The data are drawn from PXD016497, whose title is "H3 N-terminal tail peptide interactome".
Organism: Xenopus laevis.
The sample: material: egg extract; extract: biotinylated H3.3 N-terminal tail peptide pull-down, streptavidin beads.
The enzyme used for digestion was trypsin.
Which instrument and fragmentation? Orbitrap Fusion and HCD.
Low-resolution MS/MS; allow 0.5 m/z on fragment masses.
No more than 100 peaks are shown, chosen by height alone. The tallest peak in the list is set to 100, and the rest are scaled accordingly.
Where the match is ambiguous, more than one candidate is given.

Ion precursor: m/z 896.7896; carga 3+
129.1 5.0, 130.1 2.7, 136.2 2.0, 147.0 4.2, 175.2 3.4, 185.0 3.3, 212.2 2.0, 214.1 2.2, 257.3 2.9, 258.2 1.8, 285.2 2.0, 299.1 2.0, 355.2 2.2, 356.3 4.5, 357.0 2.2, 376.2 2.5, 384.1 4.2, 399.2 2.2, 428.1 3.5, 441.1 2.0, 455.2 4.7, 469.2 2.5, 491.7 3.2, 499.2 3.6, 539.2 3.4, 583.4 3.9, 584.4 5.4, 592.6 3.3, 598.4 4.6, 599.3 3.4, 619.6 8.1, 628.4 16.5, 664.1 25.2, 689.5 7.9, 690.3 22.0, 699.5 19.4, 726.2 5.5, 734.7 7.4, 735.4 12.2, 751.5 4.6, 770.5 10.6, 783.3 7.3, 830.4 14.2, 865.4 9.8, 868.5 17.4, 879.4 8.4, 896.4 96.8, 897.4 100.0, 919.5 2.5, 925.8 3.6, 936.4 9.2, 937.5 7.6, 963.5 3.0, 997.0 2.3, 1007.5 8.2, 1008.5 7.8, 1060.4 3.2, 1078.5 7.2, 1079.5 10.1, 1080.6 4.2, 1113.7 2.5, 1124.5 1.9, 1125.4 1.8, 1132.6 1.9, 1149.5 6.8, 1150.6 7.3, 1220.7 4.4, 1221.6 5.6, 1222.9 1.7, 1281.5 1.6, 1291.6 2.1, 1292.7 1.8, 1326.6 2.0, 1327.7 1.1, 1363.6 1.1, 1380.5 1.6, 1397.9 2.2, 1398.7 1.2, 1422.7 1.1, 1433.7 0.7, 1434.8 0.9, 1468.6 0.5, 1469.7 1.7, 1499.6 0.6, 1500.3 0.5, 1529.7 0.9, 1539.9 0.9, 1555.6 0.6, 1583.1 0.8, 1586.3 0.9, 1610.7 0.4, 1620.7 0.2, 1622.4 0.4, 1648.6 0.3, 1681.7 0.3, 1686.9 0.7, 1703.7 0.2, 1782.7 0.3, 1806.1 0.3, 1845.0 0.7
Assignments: 129.1 [y1-18] | 147.0 [y1] | 185.0 [b2] | 376.2 [y3] | 384.1 [b4] | 455.2 [b5] | 628.4 [b14(2+)] | 664.1 [b15(2+)] | 690.3 [b16-18(2+)] | 699.5 [b16(2+)] | 735.4 [b17(2+)] | 751.5 [y7] | 770.5 [b18(2+)] | 865.4 [y8] | 868.5 [b21-17(2+) or b21-18(2+)] | 919.5 [y9-17] | 936.4 [y9] | 1007.5 [y10] | 1060.4 [y11-18] | 1078.5 [y11] | 1132.6 [y12-17] | 1149.5 [y12] | 1220.7 [y13] | 1291.6 [y14] | 1292.7 [y14 13C] | 1326.6 [b15] | 1327.7 [b15 13C] | 1433.7 [y16] | 1539.9 [b18]
Shortlist:
- ALAQASSKPATSAAAAAAAAAANSNSSTQK	high
Share of listed intensity explained: 34%
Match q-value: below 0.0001
Taxon: Xenopus laevis
Observed mass: 2687.347 Da
Order taken from the database: A1-L2, A3-Q4, S6-A14, S24-S27, T28-Q29